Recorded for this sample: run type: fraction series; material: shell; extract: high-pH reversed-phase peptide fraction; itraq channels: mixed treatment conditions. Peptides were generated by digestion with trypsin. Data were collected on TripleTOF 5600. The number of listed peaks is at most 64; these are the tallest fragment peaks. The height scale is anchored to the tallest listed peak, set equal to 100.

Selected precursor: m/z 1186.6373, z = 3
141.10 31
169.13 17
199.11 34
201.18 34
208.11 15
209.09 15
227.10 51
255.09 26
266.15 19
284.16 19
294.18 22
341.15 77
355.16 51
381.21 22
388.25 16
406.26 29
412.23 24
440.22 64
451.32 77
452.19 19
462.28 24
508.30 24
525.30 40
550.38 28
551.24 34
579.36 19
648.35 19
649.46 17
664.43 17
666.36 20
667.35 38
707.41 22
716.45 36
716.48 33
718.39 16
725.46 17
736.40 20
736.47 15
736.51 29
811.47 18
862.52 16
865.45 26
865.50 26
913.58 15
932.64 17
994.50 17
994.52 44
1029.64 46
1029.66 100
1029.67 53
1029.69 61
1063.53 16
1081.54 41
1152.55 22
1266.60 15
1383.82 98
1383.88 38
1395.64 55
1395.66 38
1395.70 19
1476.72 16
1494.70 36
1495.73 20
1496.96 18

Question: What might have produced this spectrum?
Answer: {"(+304.21)-TTTQEESANEVQPENVLPEQPPVSVVK(+304.21)": 0.99}

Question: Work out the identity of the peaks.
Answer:
ion	m/z
int. PVS	284.16
int. PPV	294.18
int. QPE	355.16
int. PPVS	381.21
b1	406.26
y1	451.32
y2	550.38
y8++	579.36
y3	649.46
b4-H2O	718.39
b4	736.40
b5	865.45
b6	994.50
y7	1029.66
b7-H2O	1063.53
b7	1081.54
b8	1152.55
b9	1266.60
y10	1383.82
b10	1395.66
b11-H2O	1476.72
b11	1494.70

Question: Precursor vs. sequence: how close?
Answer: The expected m/z is 1186.6313, making the error +5.0 ppm.

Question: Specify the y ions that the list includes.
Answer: y1, y2, y3, y7, y8 and y10.

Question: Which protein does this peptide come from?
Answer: Protein SGT1 homolog (Ahy_B05g073887, A0A444YXB6), residues 130 to 156.

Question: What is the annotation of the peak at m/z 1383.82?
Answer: Peak at m/z 1383.82, assigned y10: the last 10 residues (PEQPPVSVVK), charge 1+.